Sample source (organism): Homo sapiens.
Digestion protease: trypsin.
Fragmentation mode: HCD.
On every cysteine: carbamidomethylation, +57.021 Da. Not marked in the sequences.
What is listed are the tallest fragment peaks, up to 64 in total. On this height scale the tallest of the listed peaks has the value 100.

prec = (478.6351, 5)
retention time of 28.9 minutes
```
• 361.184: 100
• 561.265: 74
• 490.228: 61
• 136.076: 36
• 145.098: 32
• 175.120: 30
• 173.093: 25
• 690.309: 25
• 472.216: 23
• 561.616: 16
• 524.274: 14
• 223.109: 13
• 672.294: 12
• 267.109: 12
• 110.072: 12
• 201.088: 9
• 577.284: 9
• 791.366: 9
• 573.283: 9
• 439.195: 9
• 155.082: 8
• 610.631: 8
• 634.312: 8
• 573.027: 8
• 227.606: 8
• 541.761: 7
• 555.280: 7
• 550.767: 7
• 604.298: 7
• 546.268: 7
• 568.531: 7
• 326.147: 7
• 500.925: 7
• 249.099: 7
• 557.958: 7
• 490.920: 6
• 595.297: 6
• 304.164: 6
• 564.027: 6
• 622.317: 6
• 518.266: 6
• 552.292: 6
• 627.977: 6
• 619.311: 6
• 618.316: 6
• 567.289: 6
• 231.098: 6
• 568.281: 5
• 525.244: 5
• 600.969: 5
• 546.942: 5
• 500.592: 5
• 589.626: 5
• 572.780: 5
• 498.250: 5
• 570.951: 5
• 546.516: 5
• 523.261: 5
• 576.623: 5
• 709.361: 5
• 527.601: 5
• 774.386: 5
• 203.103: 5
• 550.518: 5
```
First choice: TAEHTGEGRPAKLSYTEAEGER, probability 99%
Modifications: none; Molecular formula: C99H157N31O38; Calculated monoisotopic mass: 2388.1306 Da; Mass error: +3.6 ppm; Bonds covered: 9 of 21; Observed mass: 2388.139 Da; Order not shown by the fragments: T1-A2, E3-H4, T5-K12, L13-T16
Assigned peaks:
H immonium 110.072
Y immonium 136.076
a2 145.098
b2-H2O 155.082
b2 173.093
y1 175.120
internal-AE 201.088
internal-TE-CO 203.103
internal-TE 231.098
internal-EH-H2O 249.099
internal-EH 267.109
y2 304.164
y3 361.184
b4 439.195
y4-H2O 472.216
y4 490.228
y5 561.265
b16+++ 567.289
b12++ 618.316
y6-H2O 672.294
y6 690.309
b14-H2O++ 709.361